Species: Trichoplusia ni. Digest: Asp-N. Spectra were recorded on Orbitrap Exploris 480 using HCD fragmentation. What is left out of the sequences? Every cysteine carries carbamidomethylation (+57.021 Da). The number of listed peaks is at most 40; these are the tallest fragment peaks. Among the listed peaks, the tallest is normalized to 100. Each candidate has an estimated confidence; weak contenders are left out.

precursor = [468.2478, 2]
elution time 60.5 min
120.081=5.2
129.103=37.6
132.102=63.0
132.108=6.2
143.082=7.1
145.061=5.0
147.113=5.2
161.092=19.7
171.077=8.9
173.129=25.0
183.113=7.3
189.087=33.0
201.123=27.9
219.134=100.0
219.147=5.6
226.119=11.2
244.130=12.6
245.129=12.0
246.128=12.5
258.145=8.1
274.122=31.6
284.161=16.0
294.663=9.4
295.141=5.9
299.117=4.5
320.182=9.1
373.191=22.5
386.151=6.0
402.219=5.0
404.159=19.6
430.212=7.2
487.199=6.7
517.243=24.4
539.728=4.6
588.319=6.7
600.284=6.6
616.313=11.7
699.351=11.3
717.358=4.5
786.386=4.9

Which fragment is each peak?
132.102 is y1, 161.092 is TS-CO internal, 171.077 is TS-H2O internal, 189.087 is TS internal, 201.123 is y2-H2O, 219.134 is y2, 226.119 is b2-H2O, 244.130 is b2, 246.128 is CL-CO internal, 274.122 is CL internal, 320.182 is y3, 373.191 is CLV internal, 386.151 is b3-H2O, 402.219 is y7-NH3^2, 404.159 is b3, 517.243 is b4, 588.319 is a5, 616.313 is b5, 699.351 is b6-H2O, 717.358 is b6, 786.386 is b7-H2O

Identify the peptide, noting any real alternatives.
DKCLVTSL (confidence 99%)

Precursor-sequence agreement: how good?
The mass error is +1.8 ppm, as the calculated m/z is 468.2470.

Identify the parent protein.
Kinesin-like protein KIF20B isoform X1 (LOC113499871, A0A7E5W7P1), residues 79 to 86.